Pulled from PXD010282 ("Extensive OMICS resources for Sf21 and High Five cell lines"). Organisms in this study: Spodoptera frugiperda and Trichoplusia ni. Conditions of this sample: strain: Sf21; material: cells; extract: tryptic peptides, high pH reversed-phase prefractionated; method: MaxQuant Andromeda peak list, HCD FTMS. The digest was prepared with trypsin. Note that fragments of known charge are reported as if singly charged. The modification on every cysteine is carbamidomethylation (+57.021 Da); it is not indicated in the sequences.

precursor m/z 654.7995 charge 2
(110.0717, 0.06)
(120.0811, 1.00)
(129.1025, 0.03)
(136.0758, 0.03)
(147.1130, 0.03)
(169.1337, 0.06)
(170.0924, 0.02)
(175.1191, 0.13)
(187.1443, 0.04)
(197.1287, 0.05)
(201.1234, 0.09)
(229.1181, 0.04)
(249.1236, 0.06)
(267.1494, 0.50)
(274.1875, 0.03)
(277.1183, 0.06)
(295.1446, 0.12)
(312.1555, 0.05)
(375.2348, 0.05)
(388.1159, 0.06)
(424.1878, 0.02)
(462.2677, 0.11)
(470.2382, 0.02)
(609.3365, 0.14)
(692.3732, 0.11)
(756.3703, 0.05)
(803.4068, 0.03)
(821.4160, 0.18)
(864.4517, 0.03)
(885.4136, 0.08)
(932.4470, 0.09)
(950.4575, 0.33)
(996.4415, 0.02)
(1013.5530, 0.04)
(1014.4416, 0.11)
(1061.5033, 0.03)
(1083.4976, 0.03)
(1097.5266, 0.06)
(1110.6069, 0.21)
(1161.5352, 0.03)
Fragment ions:
120.0811	immonium F
175.1191	y1
201.1234	int TV
249.1236	int FE-CO
267.1494	a2
274.1875	y2
277.1183	int FE
295.1446	b2
375.2348	y3
424.1878	b3
462.2677	y4
609.3365	y5
692.3732	y6-CH4SO
756.3703	y6
821.4160	y7-CH4SO
885.4136	y7
950.4575	y8-CH4SO
996.4415	y8-H2O
1097.5266	y9-CH4SO
1161.5352	y9
ID: FFEEM(ox)FSTVR
Posterior probability: 0.99
Runners-up: -
Mods: oxidation on M5
Molecular formula: C60H85N13O18S
Precursor mass error: -0.9 ppm
Explained intensity: 75%
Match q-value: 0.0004
Precursor neutral mass: 1307.584 Da
Residues whose order the peaks leave open: none